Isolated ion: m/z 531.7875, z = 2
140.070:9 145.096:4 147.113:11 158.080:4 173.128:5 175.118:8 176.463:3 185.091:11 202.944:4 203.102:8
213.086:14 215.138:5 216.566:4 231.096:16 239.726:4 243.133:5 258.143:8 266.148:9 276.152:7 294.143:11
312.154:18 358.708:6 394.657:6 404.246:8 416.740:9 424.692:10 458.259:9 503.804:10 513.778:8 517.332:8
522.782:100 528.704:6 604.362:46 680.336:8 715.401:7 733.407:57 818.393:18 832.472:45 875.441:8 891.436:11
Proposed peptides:
* ETVESLKEK	firm
Modified residues: none | Chemical formula: C45H79N11O18 | Calculated mass: 1061.5605 Da | Precursor error: -0.0 ppm | Share of listed intensity explained: 67% | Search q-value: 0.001 | Measured neutral mass: 1061.560 Da | Order not fixed by the main ion series: E1-T2
Interpreted peaks: precursor-H2O(2+) = 522.782 | y6 = 733.407 | y5 = 604.362 | y7 = 832.472 | b3-H2O = 312.154 | b2 = 231.096 | b2-H2O = 213.086 | y1 = 147.113 | y7(2+) = 416.740 | y8-H2O(2+) = 458.259 | a2 = 203.102 | y2-H2O = 258.143 | y4 = 517.332 | y3 = 404.246 | y6-H2O = 715.401 | y2 = 276.152

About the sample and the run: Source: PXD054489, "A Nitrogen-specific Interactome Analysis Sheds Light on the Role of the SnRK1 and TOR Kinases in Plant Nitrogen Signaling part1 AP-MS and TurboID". Sample source (organism): Arabidopsis thaliana. The study maps nitrogen-dependent interactomes of the SnRK1 and TOR kinase complexes in Arabidopsis PSB-D cell suspension cultures. Bait fusions were analysed by GSrhino affinity purification or TurboID proximity labeling, in triplicate, under 48 h nitrogen starvation or after 1 mM KNO3 repletion (15 min or 1 h), with wild-type or GFP-TurboID negative controls. Recorded for this sample: strain: PSB-D cell culture; material: cell suspension culture cells. Proteins were cut into peptides with trypsin. Measured on Q Exactive.